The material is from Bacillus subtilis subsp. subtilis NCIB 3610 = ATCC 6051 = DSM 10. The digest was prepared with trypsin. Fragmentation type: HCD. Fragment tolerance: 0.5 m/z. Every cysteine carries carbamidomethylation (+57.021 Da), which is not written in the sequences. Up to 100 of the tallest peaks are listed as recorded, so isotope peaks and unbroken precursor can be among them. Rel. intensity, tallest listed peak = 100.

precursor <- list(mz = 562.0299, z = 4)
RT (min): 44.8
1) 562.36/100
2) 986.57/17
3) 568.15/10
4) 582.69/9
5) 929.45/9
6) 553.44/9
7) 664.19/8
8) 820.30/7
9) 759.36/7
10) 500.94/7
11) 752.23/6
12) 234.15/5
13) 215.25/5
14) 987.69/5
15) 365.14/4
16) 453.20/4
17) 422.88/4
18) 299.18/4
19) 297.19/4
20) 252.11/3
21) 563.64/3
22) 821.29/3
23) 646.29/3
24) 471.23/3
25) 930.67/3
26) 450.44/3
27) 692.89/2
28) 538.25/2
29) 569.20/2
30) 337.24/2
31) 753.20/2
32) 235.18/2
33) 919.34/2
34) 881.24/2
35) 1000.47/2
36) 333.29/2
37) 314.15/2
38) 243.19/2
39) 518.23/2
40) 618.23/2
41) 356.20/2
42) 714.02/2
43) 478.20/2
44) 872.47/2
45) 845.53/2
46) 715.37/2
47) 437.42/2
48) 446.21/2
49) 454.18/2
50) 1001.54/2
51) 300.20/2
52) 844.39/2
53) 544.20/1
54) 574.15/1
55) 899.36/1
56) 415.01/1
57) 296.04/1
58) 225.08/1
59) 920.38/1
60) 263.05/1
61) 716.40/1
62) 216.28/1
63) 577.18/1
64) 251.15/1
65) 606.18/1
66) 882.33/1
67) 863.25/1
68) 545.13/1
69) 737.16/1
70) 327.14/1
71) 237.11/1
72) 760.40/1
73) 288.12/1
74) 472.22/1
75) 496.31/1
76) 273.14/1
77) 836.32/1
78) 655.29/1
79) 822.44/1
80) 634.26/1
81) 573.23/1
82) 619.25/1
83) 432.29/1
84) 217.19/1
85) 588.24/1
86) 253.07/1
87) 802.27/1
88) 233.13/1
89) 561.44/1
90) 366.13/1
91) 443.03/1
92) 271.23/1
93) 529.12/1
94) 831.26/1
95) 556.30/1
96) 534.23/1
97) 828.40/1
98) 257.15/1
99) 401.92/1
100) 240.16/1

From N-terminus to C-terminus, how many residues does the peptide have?
It contains 19 residues.

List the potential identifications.
  KQVDFSDVYYTANHMIVSK, firm, 99%

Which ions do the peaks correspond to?
y2 at 234.15 | b2-NH3 at 240.16 | b2 at 257.15 | y3 at 333.29 | b3 at 356.20 | y4 at 446.21 | y8 2+ at 450.44 | b4-H2O at 453.20 | b4-H2O iso1 at 454.18 | b4 at 471.23 | b4 iso1 at 472.22 | y9 2+ at 500.94 | y5 at 577.18 | y10 2+ at 582.69 | b5 at 618.23 | b5 iso1 at 619.25 | y11 2+ at 664.19 | b7 at 820.30 | b7 iso1 at 821.29 | y7 at 828.40 | y8 at 899.36 | b8 at 919.34 | b8 iso1 at 920.38 | y9 at 1000.47 | y9 iso1 at 1001.54

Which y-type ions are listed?
y2, y3, y4, y5, y7, y8, y9, y10 and y11.

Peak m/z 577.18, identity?
You are looking at y5 at m/z 577.18, which corresponds to the last 5 residues (MIVSK), charge 1+.

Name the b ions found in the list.
b2, b3, b4, b5, b7 and b8.

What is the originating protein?
Arginine-binding extracellular protein ArtP (artP, P54535), residues 106 to 124.